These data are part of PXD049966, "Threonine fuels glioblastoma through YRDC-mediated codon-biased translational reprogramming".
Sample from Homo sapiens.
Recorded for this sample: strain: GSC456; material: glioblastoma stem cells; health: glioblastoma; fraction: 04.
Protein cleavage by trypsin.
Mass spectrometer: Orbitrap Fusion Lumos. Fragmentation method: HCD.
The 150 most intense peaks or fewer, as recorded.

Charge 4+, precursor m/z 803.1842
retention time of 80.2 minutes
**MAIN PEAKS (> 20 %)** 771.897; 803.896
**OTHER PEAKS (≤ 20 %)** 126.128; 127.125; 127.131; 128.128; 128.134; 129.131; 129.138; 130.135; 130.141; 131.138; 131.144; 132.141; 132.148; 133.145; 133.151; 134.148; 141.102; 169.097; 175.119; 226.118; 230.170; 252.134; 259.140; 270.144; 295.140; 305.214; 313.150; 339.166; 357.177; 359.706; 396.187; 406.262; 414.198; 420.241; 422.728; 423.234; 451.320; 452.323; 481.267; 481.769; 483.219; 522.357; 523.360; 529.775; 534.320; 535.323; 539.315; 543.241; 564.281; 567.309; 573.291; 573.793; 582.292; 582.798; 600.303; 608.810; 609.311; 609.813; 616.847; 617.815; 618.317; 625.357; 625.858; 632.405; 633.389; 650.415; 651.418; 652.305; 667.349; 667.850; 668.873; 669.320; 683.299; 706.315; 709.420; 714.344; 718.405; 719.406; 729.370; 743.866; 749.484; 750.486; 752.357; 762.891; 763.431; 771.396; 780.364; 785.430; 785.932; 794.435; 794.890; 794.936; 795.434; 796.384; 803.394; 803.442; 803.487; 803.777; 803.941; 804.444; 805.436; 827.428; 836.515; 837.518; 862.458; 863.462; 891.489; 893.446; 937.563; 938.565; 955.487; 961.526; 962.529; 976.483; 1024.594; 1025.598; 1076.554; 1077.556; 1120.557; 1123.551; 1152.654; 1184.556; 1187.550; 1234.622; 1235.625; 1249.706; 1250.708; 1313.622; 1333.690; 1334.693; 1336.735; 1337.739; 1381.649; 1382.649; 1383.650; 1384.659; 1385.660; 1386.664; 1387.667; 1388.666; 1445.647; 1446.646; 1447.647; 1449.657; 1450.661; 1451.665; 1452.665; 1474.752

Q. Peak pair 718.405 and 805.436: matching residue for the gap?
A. The separation is 87.031, consistent with serine (S) at residue mass 87.032.

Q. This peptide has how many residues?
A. Residues: 27.

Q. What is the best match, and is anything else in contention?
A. (+304.21)-TQPSSGVDSAVGTLPATSPQSTSVQAK(+304.21), 0.99

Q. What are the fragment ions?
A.
650.415,y(3)
534.320,b(2)
522.357,y(2)
451.320,y(1)
1249.706,y(9)
625.357,y(9)^2+
836.515,y(5)
1024.594,y(7)
1250.708,y(9) isotope
127.131,reporter ion
749.484,y(4)
126.128,reporter ion
625.858,y(9)^2+ isotope
937.563,y(6)
128.128,reporter ion
862.458,b(6)
127.125,reporter ion
129.131,reporter ion
130.141,reporter ion
130.135,reporter ion
131.138,reporter ion
128.134,reporter ion
129.138,reporter ion
132.141,reporter ion
134.148,reporter ion
133.145,reporter ion
794.435,y(13)-H2O^2+
535.323,b(2) isotope
131.144,reporter ion
651.418,y(3) isotope
633.389,y(3)-NH3
357.177,internal-PATS
718.405,b(4)
961.526,b(7)
313.150,internal-QPS
1234.622,b(10)
133.151,reporter ion
794.936,y(13)-H2O^2+ isotope
863.462,b(6) isotope
1235.625,b(10) isotope
132.148,reporter ion
805.436,b(5)
270.144,internal-PAT
962.529,b(7) isotope
1025.598,y(7) isotope
523.360,y(2) isotope
837.518,y(5) isotope
1076.554,b(8)
452.323,y(1) isotope
1336.735,y(10)
719.406,b(4) isotope
1077.556,b(8) isotope
305.214,tag ion
938.565,y(6) isotope
750.486,y(4) isotope
406.262,b(1)
295.140,internal-QPS-H2O
668.873,y(10)^2+
543.241,internal-PSSGVD
1152.654,y(8)
414.198,internal-TSPQ
1333.690,b(11)
632.405,y(3)-H2O
1334.693,b(11) isotope
616.847,y(9)-NH3^2+
252.134,internal-PAT-H2O
1337.739,y(10) isotope
795.434,y(13)-H2O^2+ 2nd isotope
600.303,internal-PQSTSV
Probably mixed in: (+304.21)-DFM(+15.99)IQGGDFTR (2+), giving y(1) 175.119, y(3) 423.234, b(2) 567.309, y(6) 652.305, b(3) 714.344, y(7) 780.364, b(4) 827.428, y(8) 893.446, b(5) 955.487, b(8) 1184.556, y(10) 1187.550